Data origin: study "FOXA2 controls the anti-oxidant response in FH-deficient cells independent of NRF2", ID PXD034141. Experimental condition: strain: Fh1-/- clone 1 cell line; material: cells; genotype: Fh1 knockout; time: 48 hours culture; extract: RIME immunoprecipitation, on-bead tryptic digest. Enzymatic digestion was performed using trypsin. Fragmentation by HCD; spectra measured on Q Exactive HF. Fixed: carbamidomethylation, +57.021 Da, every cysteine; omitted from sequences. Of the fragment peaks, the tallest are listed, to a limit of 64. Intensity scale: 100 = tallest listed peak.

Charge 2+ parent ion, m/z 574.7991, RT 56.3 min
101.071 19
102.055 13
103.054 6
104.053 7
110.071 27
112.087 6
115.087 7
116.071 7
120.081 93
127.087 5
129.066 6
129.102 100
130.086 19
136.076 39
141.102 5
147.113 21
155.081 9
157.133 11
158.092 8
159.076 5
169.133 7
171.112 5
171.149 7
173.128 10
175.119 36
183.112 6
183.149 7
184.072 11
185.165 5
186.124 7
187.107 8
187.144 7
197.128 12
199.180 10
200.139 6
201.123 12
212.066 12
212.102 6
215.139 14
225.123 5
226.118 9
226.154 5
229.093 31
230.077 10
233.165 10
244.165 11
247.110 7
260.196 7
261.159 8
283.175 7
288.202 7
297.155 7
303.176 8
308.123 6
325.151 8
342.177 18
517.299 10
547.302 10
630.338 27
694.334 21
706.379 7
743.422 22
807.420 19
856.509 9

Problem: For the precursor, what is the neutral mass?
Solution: It comes to 1147.584 Da, via (m/z − 1.00728) × 2.

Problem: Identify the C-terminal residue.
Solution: It is arginine (R).

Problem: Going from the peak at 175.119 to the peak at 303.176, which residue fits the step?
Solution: Difference 128.057, in line with glutamine (Q) (residue mass 128.059).

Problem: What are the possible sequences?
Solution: NNLIM[Oxidation]MLQR
Conf.: very likely, 90%
Other possibilities: NNLIMM[Oxidation]LQR - long shot, 5%
Too few site-determining ions to place the modification firmly.

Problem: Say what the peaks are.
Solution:
  101.071 imm Q
  104.053 imm M
  112.087 imm R-NH3
  158.092 y1-NH3
  175.119 y1
  212.066 b2-NH3
  229.093 b2
  303.176 y2
  325.151 b3-NH3
  342.177 b3
  547.302 y4
  630.338 y5-CH4SO
  694.334 y5
  743.422 y6-CH4SO
  807.420 y6
  856.509 y7-CH4SO

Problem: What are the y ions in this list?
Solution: y1, y2, y4, y5 and y6.

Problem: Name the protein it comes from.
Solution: Pleckstrin homology-like domain family B member 2 (Phldb2, Q8K1N2), residues 787 to 795.

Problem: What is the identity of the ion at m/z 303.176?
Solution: Assignment for m/z 303.176: y2, i.e. the last 2 residues (QR), charge 1+.

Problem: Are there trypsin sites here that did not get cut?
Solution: There are none.